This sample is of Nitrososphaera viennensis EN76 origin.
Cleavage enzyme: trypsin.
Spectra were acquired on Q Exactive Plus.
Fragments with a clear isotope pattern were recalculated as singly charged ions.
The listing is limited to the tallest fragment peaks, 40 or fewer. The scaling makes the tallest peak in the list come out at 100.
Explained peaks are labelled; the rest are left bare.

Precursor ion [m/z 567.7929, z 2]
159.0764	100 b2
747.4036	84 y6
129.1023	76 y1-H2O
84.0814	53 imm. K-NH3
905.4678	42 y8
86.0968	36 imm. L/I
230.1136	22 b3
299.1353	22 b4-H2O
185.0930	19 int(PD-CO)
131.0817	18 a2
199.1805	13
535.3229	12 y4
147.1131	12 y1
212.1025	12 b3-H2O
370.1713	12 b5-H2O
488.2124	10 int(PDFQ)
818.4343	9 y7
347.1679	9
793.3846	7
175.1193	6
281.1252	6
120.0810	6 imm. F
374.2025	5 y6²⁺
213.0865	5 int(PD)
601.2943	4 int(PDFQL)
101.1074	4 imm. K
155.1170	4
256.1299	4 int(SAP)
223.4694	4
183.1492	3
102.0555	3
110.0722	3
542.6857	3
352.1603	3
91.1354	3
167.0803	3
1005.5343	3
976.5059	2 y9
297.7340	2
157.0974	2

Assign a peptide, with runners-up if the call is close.
1) TGASAPDFQLK, probability 99%

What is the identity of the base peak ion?
Ion: b2. m/z: 159.0764. Corresponds to the first 2 residues (TG), charge 1+.